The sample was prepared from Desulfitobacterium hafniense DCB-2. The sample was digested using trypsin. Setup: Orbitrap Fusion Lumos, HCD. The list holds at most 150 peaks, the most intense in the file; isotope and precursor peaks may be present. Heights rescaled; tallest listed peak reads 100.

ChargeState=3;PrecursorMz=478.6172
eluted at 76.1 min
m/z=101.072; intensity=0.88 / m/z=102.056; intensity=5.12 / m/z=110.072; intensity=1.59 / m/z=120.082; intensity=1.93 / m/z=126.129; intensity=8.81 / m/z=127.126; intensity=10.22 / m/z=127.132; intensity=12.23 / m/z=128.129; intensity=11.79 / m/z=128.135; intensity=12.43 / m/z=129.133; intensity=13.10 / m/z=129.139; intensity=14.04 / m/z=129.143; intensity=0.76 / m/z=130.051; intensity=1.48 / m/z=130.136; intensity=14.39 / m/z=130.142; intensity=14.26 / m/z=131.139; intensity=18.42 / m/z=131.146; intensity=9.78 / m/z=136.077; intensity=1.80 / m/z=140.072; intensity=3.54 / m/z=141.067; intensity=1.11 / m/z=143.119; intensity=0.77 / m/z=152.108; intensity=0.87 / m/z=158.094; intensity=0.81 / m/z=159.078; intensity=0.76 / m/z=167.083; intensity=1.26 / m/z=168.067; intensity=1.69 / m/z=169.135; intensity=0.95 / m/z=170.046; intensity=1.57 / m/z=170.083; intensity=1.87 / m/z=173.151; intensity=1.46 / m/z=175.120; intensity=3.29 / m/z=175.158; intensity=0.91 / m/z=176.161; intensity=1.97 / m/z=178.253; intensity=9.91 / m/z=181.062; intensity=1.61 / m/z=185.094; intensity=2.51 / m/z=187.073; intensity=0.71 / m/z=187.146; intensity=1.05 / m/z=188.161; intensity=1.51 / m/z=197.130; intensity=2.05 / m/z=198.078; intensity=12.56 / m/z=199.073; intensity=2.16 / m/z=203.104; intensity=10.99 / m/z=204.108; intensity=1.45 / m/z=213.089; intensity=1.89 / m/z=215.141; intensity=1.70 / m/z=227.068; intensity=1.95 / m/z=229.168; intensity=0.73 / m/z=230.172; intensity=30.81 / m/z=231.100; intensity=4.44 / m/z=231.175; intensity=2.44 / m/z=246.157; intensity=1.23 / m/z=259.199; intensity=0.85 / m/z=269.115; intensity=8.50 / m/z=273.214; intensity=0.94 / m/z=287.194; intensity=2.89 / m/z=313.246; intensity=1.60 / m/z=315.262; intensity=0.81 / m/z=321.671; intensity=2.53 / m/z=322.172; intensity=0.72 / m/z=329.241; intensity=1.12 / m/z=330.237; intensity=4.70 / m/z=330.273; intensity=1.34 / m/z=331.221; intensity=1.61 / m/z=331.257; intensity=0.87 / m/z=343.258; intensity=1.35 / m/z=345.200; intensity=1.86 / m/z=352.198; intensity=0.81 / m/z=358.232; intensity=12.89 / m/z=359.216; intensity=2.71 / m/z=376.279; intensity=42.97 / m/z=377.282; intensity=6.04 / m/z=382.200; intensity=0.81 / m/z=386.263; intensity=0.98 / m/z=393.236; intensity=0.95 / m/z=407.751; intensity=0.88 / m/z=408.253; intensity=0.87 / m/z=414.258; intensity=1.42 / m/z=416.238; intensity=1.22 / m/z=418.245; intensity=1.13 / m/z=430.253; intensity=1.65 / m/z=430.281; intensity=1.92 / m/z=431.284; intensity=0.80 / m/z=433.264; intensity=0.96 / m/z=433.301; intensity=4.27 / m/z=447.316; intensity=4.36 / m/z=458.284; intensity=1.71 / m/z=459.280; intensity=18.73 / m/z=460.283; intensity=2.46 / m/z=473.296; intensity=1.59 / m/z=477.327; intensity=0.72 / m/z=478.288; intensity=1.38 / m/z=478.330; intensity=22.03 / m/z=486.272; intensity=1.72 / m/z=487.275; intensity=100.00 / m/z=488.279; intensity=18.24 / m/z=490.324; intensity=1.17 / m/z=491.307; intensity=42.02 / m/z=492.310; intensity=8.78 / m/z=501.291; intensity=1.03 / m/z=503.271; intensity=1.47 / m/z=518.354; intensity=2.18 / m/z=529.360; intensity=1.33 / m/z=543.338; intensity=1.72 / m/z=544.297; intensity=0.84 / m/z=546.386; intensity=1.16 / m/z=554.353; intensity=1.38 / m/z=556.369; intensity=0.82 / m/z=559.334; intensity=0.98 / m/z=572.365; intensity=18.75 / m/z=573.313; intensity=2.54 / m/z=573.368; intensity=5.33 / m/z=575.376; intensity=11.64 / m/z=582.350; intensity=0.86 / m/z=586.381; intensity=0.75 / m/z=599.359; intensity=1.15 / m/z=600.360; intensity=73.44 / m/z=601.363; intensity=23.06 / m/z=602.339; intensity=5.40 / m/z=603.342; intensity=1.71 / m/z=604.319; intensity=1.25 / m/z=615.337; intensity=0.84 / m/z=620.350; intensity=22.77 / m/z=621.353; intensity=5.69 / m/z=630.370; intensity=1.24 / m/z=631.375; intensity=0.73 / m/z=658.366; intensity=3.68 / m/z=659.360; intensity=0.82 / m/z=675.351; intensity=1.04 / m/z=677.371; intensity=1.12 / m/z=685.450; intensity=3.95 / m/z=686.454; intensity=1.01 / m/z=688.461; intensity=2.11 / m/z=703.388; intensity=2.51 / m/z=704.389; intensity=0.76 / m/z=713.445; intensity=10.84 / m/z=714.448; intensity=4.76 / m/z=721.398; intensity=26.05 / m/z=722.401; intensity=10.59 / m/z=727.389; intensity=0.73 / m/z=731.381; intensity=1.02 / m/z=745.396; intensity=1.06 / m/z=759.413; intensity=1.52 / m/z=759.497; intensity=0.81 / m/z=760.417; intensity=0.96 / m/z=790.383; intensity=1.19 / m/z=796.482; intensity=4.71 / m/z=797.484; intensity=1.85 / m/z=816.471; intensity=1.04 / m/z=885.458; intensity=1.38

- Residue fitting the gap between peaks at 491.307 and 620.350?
  The spacing comes out at 129.043. That corresponds to glutamate (E), residue mass 129.043.

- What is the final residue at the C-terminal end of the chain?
  Lysine (K)

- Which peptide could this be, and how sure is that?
  [TMT6plex]-GAELITEDK[TMT6plex]
Confidence: 99%

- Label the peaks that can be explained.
  376.279 y1+
491.307 y2+
246.157 y2++
620.350 y3+
721.398 y4+
287.194 b1+
358.232 b2+
487.275 b3+
600.360 b4+
713.445 b5+
473.296 y2-H2O+
602.339 y3-H2O+
703.388 y4-H2O+
352.198 y4-H2O++
816.471 y5-H2O+
582.350 b4-H2O+
796.482 b6-H2O+
259.199 a1+
330.237 a2+
459.280 a3+
572.365 a4+
685.450 a5+
187.146 int IT-CO
197.130 int IT-H2O
203.104 int TE-CO
213.089 int TE-H2O
215.141 int IT
231.100 int TE
102.056 imm. E
230.172 cleaved tag
126.129 tag reporter
127.126 tag reporter
127.132 tag reporter
128.129 tag reporter
128.135 tag reporter
129.133 tag reporter
129.139 tag reporter
129.143 tag reporter
130.136 tag reporter
130.142 tag reporter
131.139 tag reporter
131.146 tag reporter
204.108 int TE-CO 13C
231.175 cleaved tag 13C
377.282 y1+ 13C
460.283 a3+ 13C
488.279 b3+ 13C
492.310 y2+ 13C
573.368 a4+ 13C
601.363 b4+ 13C
603.342 y3-H2O+ 13C
621.353 y3+ 13C
686.454 a5+ 13C
704.389 y4-H2O+ 13C
714.448 b5+ 13C
722.401 y4+ 13C
797.484 b6-H2O+ 13C

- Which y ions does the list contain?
  y1, y2, y3 and y4.

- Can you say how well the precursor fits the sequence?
  Calculation gives m/z 478.6132, hence an error of +8.3 ppm.